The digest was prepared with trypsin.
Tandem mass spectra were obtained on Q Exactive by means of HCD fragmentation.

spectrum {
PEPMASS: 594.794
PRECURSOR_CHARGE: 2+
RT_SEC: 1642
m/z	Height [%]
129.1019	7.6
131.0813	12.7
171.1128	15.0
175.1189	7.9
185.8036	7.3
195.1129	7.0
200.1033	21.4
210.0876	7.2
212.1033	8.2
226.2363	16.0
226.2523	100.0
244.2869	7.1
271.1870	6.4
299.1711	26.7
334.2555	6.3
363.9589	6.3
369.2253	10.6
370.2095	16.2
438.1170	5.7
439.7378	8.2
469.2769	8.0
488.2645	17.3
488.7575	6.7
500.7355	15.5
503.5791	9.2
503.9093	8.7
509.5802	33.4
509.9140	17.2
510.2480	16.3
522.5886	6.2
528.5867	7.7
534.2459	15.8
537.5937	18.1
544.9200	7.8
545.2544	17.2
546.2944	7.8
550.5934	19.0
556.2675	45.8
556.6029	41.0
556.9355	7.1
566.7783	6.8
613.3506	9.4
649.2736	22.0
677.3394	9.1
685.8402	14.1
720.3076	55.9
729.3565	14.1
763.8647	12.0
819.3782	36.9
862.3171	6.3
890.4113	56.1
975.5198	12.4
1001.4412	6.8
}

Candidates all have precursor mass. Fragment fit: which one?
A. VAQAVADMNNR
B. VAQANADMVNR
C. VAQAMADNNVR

A
b and y ions that find a matching peak: 11 for A, 7 for B and 7 for C.

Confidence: very high, 99%
Interpreted peaks:
890.4113,y8
720.3076,y6
819.3782,y7
299.1711,b3
649.2736,y5
545.2544,y10^2
370.2095,b4
534.2459,y4
500.7355,y9-H2O^2
171.1128,b2
469.2769,b5
175.1189,y1
1001.4412,y9-NH3